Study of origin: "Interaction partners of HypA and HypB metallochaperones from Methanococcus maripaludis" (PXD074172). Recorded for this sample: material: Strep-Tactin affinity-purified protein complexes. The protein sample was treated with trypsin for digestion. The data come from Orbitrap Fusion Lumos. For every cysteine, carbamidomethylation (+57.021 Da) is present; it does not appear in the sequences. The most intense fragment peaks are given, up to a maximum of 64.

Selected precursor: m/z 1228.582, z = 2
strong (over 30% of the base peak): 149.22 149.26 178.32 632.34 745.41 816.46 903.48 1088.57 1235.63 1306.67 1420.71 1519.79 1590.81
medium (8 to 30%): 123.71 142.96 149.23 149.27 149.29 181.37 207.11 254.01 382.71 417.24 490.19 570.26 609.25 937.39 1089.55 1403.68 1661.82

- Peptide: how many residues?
  25 amino acid residues.

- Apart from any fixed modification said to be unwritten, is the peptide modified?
  No, none to report.

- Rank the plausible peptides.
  {"SFDSATGEAAVNAFGQSAINTAQAK": 0.99}

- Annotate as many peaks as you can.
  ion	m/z
a2	207.11
y4	417.24
b5-H2O	490.19
b6	609.25
y6	632.34
y7	745.41
y8	816.46
y9	903.48
b10	937.39
y11	1088.57
y12	1235.63
y13	1306.67
y14-NH3	1403.68
y14	1420.71
y15	1519.79
y16	1590.81

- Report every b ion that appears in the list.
  b6 and b10.

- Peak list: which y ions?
  y4, y6, y7, y8, y9, y11, y12, y13, y14, y15 and y16.

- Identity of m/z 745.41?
  The ion observed at m/z 745.41 is y7. It represents the last 7 residues (INTAQAK), charge 1+.